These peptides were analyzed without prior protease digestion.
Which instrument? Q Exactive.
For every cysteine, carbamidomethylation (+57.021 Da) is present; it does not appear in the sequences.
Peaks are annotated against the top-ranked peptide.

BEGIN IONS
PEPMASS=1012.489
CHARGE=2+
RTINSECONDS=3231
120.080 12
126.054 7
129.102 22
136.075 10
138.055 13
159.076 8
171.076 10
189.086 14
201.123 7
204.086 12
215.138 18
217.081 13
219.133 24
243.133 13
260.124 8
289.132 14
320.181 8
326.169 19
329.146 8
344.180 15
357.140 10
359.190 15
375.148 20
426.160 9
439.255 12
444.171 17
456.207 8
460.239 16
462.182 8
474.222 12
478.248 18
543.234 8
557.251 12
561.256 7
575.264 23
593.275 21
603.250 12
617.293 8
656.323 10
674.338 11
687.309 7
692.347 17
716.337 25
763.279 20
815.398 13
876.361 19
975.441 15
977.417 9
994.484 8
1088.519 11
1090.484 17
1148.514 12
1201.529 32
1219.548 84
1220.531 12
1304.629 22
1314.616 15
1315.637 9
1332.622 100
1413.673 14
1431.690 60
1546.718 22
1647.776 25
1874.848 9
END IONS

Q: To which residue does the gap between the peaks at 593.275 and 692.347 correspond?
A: The interval measures 99.072 and matches valine (V), residue mass 99.068.

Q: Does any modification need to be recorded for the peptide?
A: None.

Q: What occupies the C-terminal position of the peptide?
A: Leucine or isoleucine, L/I.

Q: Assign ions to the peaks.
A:
1332.622	b(12)
1219.548	b(11)
1431.690	b(13)
1201.529	b(11)-18
1647.776	b(15)
219.133	y(2)
575.264	y(6)-18
1546.718	b(14)
1304.629	a(12)
593.275	y(6)
375.148	DTGT internal
326.169	b(3)-18
478.248	y(5)
215.138	a(2)
692.347	y(7)
460.239	y(5)-18
344.180	b(3)
359.190	y(4)-18
1314.616	b(12)-18
289.132	CK internal
189.086	TS internal
1413.673	b(13)-18
217.081	DT internal
243.133	b(2)
439.255	b(4)-18
674.338	y(7)-18
171.076	TS-18 internal
1874.848	b(18)-18
159.076	TG internal
320.181	y(3)
617.293	b(5)
260.124	TGT internal
201.123	y(2)-18

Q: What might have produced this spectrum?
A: ELTLCKGGCEAIVDTGTSL (99%)

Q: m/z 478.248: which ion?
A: The peak at m/z 478.248 belongs to y(5), i.e. the last 5 residues (TGTSL), charge 1+.

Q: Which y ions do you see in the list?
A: y2, y3, y5, y6 and y7.

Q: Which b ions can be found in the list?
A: b2, b3, b5, b11, b12, b13, b14 and b15.